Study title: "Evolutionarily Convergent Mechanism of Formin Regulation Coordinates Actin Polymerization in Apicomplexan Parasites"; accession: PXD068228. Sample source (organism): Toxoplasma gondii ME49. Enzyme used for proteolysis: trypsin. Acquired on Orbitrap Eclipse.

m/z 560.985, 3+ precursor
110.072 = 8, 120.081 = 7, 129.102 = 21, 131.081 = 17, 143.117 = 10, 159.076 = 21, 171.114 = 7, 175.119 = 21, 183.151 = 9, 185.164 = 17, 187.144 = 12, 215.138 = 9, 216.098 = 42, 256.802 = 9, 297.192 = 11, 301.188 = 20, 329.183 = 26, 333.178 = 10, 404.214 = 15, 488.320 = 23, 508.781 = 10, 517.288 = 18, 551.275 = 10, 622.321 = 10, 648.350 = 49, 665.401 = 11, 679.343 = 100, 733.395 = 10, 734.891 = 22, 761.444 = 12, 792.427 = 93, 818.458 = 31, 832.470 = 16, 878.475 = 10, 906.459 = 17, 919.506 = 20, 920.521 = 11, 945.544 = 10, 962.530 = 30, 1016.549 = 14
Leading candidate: LPAKPSAPTGLC[Carbamidomethyl]SLLR (prob. 90%)
Modifications: carbamidomethylation on C12
Elemental formula: C74H129N21O21S
Theoretical neutral mass: 1679.9393 Da
Explained intensity: 27%
Backbone bonds with an ion: 7 of 15
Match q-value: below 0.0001
Protein's organism: Toxoplasma gondii
Precursor neutral mass: 1679.933 Da
Residues the ladder does not order: L1-A7, S13-L15
Ion assignments:
175.119  y_1
488.320  y_4
648.350  y_5
761.444  y_6
818.458  y_7
919.506  y_8
1016.549  y_9
508.781  y_9^2+
665.401  b_7
920.521  b_10
183.151  a_2
297.192  int(PAK)
Likely co-fragmented peptide: SAGLLGAFAGEK (2+, m/z 560.80): b_2 159.076, b_3 216.098, b_4 329.183, y_3 333.178, y_4 404.214, y_6 622.321, y_7 679.343, y_8 792.427, y_10 962.530